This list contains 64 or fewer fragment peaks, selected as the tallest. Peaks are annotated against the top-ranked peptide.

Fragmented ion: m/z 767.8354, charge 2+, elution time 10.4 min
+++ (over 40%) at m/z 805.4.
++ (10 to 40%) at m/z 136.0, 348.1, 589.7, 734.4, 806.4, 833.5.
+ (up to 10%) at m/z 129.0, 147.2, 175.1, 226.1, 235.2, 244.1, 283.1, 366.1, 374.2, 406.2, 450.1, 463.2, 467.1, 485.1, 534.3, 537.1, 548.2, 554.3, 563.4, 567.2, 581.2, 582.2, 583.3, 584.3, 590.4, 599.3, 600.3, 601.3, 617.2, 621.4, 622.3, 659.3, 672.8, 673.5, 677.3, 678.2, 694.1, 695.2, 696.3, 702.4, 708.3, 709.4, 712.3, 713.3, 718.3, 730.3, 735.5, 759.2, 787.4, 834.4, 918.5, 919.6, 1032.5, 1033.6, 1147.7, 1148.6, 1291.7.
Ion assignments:
147.2 y1
226.1 b2-H2O
244.1 b2
283.1 b3-H2O
406.2 y4
463.2 y5
485.1 b5-H2O
534.3 y6
599.3 b6-H2O
600.3 b6-NH3
617.2 b6
621.4 y7
622.3 y7 M+1
702.4 a7
708.3 y8
709.4 y8 M+1
712.3 b7-H2O
713.3 b7-NH3
730.3 b7
787.4 y9-H2O
805.4 y9
806.4 y9 M+1
918.5 y10
919.6 y10 M+1
1032.5 y11
1033.6 y11 M+1
1147.7 y12
1148.6 y12 M+1
1291.7 y14
Plausible peptides:
1) ENGSDNLPSSAGSGDK (prob. 99%)
Mods: none
Monoisotopic mass: 1533.6543 Da
Precursor error: +1.3 ppm
Matched intensity: 56%
Source protein: Tumor protein D54 (TPD52L2, O43399)
Protein positions: 183-198
Order not shown by the fragments: E1-N2, G3-S4, S13-D15

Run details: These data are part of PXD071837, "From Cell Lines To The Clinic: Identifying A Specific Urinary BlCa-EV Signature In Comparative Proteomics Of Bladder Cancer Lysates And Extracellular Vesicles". The analysed material came from Homo sapiens. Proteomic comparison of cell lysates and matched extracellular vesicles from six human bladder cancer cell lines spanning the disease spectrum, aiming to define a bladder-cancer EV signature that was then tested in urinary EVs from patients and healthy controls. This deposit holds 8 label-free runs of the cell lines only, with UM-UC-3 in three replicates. Protease: trypsin. Fragmentation was carried out by HCD, with Orbitrap Eclipse as the instrument. The fragment scans are low resolution (about ±0.5 m/z).